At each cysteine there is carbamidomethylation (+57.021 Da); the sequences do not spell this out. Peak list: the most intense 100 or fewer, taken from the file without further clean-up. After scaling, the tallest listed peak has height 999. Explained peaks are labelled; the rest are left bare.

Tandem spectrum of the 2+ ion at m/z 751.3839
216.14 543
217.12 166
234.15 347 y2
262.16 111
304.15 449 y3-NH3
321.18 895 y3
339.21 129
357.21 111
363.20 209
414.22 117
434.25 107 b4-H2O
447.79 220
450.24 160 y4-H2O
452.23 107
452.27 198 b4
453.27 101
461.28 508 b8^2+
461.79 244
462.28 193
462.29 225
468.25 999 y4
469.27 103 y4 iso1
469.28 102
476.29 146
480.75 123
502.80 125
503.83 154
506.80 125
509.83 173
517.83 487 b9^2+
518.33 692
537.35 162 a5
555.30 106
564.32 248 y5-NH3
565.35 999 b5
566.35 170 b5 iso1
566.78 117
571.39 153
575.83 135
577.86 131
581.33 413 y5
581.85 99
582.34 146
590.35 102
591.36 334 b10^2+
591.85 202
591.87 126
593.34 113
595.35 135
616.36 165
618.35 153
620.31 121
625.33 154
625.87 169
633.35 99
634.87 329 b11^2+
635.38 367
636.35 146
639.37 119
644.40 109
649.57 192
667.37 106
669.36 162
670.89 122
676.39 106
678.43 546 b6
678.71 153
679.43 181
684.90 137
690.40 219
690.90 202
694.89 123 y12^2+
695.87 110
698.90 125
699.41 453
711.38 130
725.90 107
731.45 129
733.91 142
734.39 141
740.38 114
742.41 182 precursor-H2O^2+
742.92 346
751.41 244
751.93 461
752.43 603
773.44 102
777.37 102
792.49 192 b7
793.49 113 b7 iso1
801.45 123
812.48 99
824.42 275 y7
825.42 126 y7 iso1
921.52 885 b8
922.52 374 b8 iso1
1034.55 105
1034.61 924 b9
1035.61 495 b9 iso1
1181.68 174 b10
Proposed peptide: LHSNILNEIFSQS, 99%
Error: -2.7 ppm; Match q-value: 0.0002; Taxon: Saccharomyces cerevisiae; Cleavage: one end was not made by the enzyme; Order taken from the database: H2-N4, Q12-S13

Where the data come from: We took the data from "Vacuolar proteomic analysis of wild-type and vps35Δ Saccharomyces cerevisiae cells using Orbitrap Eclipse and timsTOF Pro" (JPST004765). Sample origin: Saccharomyces cerevisiae. Sample details: strain: BY4741; material: isolated vacuoles; genotype: wild type; time: stationary phase. The protease here was trypsin. Fragment masses are of low resolution, good to about 0.5 m/z.